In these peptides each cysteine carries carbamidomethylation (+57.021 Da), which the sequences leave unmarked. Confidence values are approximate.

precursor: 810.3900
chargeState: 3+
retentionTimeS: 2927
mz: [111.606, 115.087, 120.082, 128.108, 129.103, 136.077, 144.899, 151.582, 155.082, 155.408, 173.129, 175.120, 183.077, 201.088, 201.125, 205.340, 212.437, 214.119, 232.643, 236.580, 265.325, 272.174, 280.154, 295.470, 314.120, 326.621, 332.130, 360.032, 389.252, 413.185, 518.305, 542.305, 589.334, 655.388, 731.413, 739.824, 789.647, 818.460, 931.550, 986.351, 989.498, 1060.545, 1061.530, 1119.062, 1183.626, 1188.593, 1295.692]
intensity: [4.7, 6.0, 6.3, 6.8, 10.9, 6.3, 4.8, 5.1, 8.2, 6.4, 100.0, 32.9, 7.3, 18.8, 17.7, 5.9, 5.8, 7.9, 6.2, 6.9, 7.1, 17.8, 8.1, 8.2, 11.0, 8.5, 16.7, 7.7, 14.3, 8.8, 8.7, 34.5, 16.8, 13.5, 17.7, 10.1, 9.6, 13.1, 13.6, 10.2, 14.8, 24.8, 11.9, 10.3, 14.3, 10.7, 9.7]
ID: [+42.0106]-TVTSSAVCVSPDHDIYLAAQPR
Confidence: 0.90
Lower-ranked matches: n/a
Modified residues: acetylation on the N-terminus
Precursor mass error: -8.7 ppm
Bond coverage: 7 of 21
Source protein: Kelch repeat and BTB domain-containing protein 7 (KBTBD7, Q8WVZ9)
Marked peaks: 136.077 (Imm-Y), 175.120 (y1), 272.174 (y2), 542.305 (y5), 655.388 (y6), 818.460 (y7), 931.550 (y8), 1183.626 (y10)

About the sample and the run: The material is from Homo sapiens. Proteolysis was carried out with trypsin. The fragmentation method was HCD.